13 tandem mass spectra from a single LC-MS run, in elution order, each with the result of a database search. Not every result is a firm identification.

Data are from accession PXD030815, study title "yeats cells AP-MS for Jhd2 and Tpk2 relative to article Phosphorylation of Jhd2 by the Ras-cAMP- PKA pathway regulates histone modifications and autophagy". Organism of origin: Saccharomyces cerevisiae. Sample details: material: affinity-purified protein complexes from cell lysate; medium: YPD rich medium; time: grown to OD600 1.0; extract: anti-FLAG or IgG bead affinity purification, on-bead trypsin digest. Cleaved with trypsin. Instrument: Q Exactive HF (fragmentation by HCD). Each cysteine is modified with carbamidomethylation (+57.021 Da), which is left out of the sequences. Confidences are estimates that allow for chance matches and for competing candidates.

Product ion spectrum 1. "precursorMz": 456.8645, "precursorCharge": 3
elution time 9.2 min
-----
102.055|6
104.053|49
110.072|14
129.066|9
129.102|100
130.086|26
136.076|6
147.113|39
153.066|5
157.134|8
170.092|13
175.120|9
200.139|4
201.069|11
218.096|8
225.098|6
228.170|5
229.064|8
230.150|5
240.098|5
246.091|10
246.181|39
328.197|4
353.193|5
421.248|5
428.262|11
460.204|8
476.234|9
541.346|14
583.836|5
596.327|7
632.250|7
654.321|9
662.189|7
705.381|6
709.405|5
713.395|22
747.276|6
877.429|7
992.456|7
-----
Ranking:
1. MNMDGDTKDDVK | 99%
Mods: none; Elemental formula: C53H89N15O23S2; Backbone bonds with an ion: 7 of 11; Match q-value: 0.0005; Termini: one end was not made by the enzyme
Marked peaks: 147.113 is y1, 246.181 is y2, 476.234 is y4, 705.381 is y6, 353.193 is y6(2+), 877.429 is y8, 992.456 is y9, 246.091 is b2, 129.102 is y1-H2O, 130.086 is y1-NH3, 228.170 is y2-H2O, 229.064 is b2-NH3, 218.096 is a2, 230.150 is internal-TK, 460.204 is internal-DTKD, 104.053 is imm(M)

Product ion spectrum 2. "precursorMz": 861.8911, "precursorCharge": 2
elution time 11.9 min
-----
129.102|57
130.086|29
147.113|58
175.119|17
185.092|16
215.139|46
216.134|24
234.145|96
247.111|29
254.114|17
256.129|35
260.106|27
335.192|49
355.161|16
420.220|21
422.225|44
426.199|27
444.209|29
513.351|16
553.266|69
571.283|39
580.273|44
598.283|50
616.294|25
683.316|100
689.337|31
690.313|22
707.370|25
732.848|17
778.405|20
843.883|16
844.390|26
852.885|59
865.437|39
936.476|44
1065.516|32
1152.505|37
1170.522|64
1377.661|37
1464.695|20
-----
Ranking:
1. EIDGRPINCDMSTSK | 99%
Mods: only the fixed ones; Elemental formula: C68H115N21O27S2; Backbone bonds with an ion: 7 of 14; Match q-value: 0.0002
Marked peaks: 147.113 is y1, 234.145 is y2, 335.192 is y3, 422.225 is y4, 553.266 is y5, 1152.505 is y10, 683.316 is y12(2+), 571.283 is b5, 1170.522 is b10, 129.102 is y1-H2O, 130.086 is y1-NH3, 216.134 is y2-H2O, 215.139 is a2, 852.885 is precursor-H2O(2+)

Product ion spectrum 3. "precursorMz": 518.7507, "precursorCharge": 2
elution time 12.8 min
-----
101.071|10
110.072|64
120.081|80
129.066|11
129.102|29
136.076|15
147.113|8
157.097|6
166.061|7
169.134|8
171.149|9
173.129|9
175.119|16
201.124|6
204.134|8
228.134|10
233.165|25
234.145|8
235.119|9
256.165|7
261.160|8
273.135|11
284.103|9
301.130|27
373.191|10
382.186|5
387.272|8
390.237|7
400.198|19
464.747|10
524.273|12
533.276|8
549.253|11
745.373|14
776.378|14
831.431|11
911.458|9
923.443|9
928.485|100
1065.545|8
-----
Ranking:
1. SGFPVTEDGK | 80%
Marked peaks: 147.113 is y1, 204.134 is y2, 549.253 is y5, 745.373 is y7, 373.191 is y7(2+), 129.102 is y1-H2O, 120.081 is imm(F)

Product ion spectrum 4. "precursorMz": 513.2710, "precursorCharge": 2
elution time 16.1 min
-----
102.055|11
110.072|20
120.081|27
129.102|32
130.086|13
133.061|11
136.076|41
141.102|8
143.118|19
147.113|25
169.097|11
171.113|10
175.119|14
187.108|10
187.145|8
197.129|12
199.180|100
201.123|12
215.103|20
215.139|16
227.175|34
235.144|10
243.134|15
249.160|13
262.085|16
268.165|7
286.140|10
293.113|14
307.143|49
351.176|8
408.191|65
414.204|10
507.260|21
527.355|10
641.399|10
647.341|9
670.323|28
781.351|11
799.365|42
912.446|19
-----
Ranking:
1. ILEYVTCK | 99%
Mods: only the fixed ones; Elemental formula: C46H76N10O14S; Backbone bonds with an ion: 7 of 7; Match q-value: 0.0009; Termini: one end was not made by the enzyme
Marked peaks: 147.113 is y1, 307.143 is y2, 408.191 is y3, 507.260 is y4, 670.323 is y5, 799.365 is y6, 912.446 is y7, 227.175 is b2, 129.102 is y1-H2O, 130.086 is y1-NH3, 781.351 is y6-H2O, 199.180 is a2, 201.123 is internal-VT, 215.139 is internal-LE-CO, 243.134 is internal-LE, 262.085 is internal-TC, 293.113 is internal-EY, 102.055 is imm(E), 136.076 is imm(Y)

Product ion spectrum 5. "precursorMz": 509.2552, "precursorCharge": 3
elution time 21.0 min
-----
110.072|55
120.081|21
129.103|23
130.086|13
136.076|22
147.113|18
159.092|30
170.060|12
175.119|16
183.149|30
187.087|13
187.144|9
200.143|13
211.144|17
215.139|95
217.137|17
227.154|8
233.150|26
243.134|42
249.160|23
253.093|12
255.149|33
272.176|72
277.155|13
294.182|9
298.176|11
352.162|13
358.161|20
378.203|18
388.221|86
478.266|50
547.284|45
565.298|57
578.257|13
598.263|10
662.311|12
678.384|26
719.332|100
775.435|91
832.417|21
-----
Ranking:
1. HDVPEHFFGELAK | 70%
Marked peaks: 147.113 is y1, 253.093 is b2, 352.162 is b3, 578.257 is b5, 358.161 is b6(2+), 598.263 is b10(2+), 129.103 is y1-H2O, 130.086 is y1-NH3, 110.072 is imm(H), 120.081 is imm(F)

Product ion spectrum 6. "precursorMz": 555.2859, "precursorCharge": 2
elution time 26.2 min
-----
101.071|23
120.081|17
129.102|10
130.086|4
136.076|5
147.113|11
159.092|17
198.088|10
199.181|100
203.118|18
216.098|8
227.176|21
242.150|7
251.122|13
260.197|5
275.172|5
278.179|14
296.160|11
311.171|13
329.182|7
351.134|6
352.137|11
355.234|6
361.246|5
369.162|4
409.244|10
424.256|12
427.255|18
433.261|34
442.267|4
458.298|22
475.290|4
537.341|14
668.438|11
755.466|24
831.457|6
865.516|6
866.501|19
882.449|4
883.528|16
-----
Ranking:
1. FMENISLAGK | 80%
Marked peaks: 147.113 is y1, 275.172 is y3, 475.290 is y5, 831.457 is y8, 129.102 is y1-H2O, 130.086 is y1-NH3, 251.122 is a2, 120.081 is imm(F)

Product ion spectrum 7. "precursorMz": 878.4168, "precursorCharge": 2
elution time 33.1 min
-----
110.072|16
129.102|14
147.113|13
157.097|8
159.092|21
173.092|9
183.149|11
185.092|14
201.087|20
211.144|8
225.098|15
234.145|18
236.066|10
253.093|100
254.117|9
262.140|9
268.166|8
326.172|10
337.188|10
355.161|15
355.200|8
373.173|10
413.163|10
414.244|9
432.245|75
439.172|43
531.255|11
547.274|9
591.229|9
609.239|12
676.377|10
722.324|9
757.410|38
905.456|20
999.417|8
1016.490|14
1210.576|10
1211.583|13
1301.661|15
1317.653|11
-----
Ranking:
1. DHWSTLGSDPLDPTSK | 99%
Mods: none; Elemental formula: C76H114N20O28; Backbone bonds with an ion: 8 of 15; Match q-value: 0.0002; Termini: one end was not made by the enzyme
Marked peaks: 147.113 is y1, 234.145 is y2, 432.245 is y4, 547.274 is y5, 757.410 is y7, 1016.490 is y10, 1317.653 is y13, 253.093 is b2, 439.172 is b3, 999.417 is b9, 129.102 is y1-H2O, 609.239 is b5-H2O, 722.324 is b6-H2O, 225.098 is a2, 183.149 is internal-PL-CO, 211.144 is internal-PL, 326.172 is internal-DPL, 373.173 is internal-LGSD, 110.072 is imm(H), 159.092 is imm(W)

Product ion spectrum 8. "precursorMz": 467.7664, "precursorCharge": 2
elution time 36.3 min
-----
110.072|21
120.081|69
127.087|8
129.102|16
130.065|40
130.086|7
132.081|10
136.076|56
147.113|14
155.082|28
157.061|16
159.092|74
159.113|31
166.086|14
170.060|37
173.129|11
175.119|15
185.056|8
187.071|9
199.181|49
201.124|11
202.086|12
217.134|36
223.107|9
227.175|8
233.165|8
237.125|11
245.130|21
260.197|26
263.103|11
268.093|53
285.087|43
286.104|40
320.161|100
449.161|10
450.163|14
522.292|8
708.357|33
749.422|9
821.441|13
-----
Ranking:
1. LLGEFDLK | 85%
Mods: none; Elemental formula: C44H71N9O13; Backbone bonds with an ion: 5 of 7; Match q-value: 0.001; Termini: one end was not made by the enzyme
Marked peaks: 147.113 is y1, 260.197 is y2, 522.292 is y4, 708.357 is y6, 821.441 is y7, 227.175 is b2, 129.102 is y1-H2O, 130.086 is y1-NH3, 199.181 is a2, 120.081 is imm(F)

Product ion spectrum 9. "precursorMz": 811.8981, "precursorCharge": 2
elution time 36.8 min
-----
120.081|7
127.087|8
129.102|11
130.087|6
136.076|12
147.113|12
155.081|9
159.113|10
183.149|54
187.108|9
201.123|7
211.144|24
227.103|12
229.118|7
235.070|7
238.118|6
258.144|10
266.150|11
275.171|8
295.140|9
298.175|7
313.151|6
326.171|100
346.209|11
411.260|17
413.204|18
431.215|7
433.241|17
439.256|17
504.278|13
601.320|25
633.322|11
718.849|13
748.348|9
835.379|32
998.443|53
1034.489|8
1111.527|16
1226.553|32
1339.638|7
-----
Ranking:
1. VSPLDIYSDEASAQK | 99%
Mods: none; Elemental formula: C70H111N17O27; Backbone bonds with an ion: 13 of 14; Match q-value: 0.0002; Termini: one end was not made by the enzyme
Marked peaks: 147.113 is y1, 275.171 is y2, 346.209 is y3, 433.241 is y4, 504.278 is y5, 633.322 is y6, 748.348 is y7, 835.379 is y8, 998.443 is y9, 1111.527 is y10, 1226.553 is y11, 1339.638 is y12, 718.849 is y13(2+), 187.108 is b2, 129.102 is y1-H2O, 130.087 is y1-NH3, 258.144 is y2-NH3, 266.150 is b3-H2O, 159.113 is a2, 183.149 is internal-PL-CO, 201.123 is internal-LD-CO, 211.144 is internal-PL, 229.118 is internal-LD, 298.175 is internal-SPL, 326.171 is internal-PLD, 413.204 is internal-SPLD, 439.256 is internal-PLDI, 136.076 is imm(Y)

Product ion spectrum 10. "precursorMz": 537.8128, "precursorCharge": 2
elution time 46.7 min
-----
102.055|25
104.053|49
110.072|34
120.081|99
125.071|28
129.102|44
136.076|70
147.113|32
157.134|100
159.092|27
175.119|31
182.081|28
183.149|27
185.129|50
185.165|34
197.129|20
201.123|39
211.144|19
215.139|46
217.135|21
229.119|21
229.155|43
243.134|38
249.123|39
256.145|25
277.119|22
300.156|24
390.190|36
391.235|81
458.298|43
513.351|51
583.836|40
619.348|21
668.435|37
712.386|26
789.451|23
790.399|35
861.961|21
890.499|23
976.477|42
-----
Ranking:
1. LATGIIDPFK | 99%
Mods: none; Elemental formula: C51H83N11O14; Backbone bonds with an ion: 5 of 9; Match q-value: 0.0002; Termini: one end was not made by the enzyme
Marked peaks: 147.113 is y1, 391.235 is y3, 619.348 is y5, 789.451 is y7, 890.499 is y8, 185.129 is b2, 129.102 is y1-H2O, 157.134 is a2, 120.081 is imm(F)

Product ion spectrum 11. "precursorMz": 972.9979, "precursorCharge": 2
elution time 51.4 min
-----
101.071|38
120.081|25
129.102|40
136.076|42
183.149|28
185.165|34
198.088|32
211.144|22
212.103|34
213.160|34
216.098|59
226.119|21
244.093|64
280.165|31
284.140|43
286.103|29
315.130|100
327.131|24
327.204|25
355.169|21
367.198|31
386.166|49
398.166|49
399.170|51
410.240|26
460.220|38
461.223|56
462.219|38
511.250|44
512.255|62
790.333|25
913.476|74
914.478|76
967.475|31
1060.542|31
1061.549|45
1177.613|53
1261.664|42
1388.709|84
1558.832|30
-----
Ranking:
1. LVNTEPNPITFDLTNEK | 90%
Mods: none; Elemental formula: C86H137N21O30; Backbone bonds with an ion: 5 of 16; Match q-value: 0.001; Termini: one end was not made by the enzyme
Marked peaks: 967.475 is y8, 1177.613 is y10, 1388.709 is y12, 213.160 is b2, 327.204 is b3, 129.102 is y1-H2O, 410.240 is b4-H2O, 185.165 is a2, 120.081 is imm(F)

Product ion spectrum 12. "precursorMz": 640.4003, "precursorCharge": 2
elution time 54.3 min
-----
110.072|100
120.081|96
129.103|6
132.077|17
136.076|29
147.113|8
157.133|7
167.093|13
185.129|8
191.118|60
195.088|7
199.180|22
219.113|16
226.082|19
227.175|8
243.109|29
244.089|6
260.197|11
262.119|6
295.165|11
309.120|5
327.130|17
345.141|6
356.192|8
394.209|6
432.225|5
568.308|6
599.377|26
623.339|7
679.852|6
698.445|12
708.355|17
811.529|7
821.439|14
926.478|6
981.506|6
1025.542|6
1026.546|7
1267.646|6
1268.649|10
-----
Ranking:
1. LINQIVPLLEK | 85%
Mods: none; Elemental formula: C60H106N14O16; Backbone bonds with an ion: 5 of 10; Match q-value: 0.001; Termini: one end was not made by the enzyme
Marked peaks: 147.113 is y1, 599.377 is y5, 698.445 is y6, 811.529 is y7, 227.175 is b2, 129.103 is y1-H2O, 199.180 is a2

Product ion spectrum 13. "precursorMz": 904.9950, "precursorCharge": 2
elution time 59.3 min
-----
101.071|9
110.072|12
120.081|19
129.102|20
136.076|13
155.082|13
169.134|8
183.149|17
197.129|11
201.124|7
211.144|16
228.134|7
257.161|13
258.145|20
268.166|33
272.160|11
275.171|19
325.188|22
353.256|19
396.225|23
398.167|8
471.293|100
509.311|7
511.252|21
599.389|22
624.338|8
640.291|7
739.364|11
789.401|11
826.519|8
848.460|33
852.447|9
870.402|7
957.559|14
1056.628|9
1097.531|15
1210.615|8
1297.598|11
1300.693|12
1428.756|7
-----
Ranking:
1. LPGLQDEVMNIKPVQK | 90%
Mods: none; Elemental formula: C80H137N21O24S; Backbone bonds with an ion: 13 of 15; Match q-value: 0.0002; Termini: one end was not made by the enzyme
Marked peaks: 275.171 is y2, 471.293 is y4, 599.389 is y5, 826.519 is y7, 957.559 is y8, 1056.628 is y9, 1300.693 is y11, 1428.756 is y12, 848.460 is y15(2+), 211.144 is b2, 268.166 is b3, 509.311 is b5, 624.338 is b6, 852.447 is b8, 1097.531 is b10, 1210.615 is b11, 129.102 is y1-H2O, 257.161 is y2-H2O, 258.145 is y2-NH3, 183.149 is a2, 155.082 is internal-PG, 169.134 is internal-PV-CO, 197.129 is internal-PV, 228.134 is internal-NI, 325.188 is internal-PVQ, 396.225 is internal-PGLQ, 511.252 is internal-PGLQD, 640.291 is internal-PGLQDE, 101.071 is imm(Q)